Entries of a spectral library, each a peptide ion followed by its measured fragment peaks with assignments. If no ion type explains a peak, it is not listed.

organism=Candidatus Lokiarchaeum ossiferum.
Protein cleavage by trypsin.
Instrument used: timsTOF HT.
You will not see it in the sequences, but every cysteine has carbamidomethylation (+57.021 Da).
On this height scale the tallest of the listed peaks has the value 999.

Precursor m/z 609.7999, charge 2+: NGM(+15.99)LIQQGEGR
(319.105 : 214) [b3]
(415.164 : 249) [b4-NH3]
(418.208 : 315) [y4]
(432.187 : 214) [b4]
(528.254 : 126) [b5-NH3]
(546.264 : 176) [y5]
(577.799 : 349) [p-CH4SO²⁺]
(656.310 : 123) [b6-NH3]
(657.296 : 297) [y6-NH3]
(674.319 : 999) [y6]
(769.405 : 81) [y7-H2O]
(787.408 : 564) [y7]
(900.483 : 458) [y8]
How sure: 99%

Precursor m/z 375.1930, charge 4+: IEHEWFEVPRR
(264.178 : 158) [y4²⁺]
(378.144 : 152) [internal EHE-H2O]
(393.713 : 195) [y6-NH3²⁺]
(396.152 : 281) [internal EHE]
(402.233 : 190) [y6²⁺]
(411.251 : 247) [y3-NH3]
(419.213 : 181) [y9³⁺]
(428.276 : 148) [y3]
(495.270 : 959) [y7²⁺]
(510.323 : 137) [y4-NH3]
(550.787 : 215) [y8-H2O²⁺]
(559.792 : 999) [y8²⁺]
(639.362 : 541) [y5-NH3]
(656.385 : 146) [y5]
(786.417 : 215) [y6-NH3]
How sure: 99%

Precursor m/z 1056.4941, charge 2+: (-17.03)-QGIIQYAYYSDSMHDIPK
(244.163 : 136) [y2]
(366.174 : 85) [internal HDI]
(367.231 : 287) [a4]
(395.224 : 456) [b4]
(472.280 : 151) [y4]
(523.283 : 999) [b5]
(686.354 : 302) [b6]
(740.384 : 96) [y6]
(757.390 : 167) [b7]
(850.372 : 237) [y14-H2O²⁺]
(915.935 : 101) [y15²⁺]
(920.442 : 55) [b8]
(1029.465 : 117) [y9]
(1047.976 : 102) [p-NH3²⁺]
(1083.507 : 88) [b9]
(1192.529 : 130) [y10]
(1355.571 : 70) [b12-NH3]
(1355.603 : 228) [y11]
(1426.631 : 110) [y12]
(1427.636 : 122) [y12+i]
How sure: 99%

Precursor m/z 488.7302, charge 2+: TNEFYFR
(322.194 : 71) [y2]
(480.219 : 59) [p-NH3²⁺]
(485.250 : 999) [y3]
(632.321 : 603) [y4]
(743.348 : 124) [y5-H2O]
(761.358 : 717) [y5]
(858.381 : 63) [y6-NH3]
How sure: 95%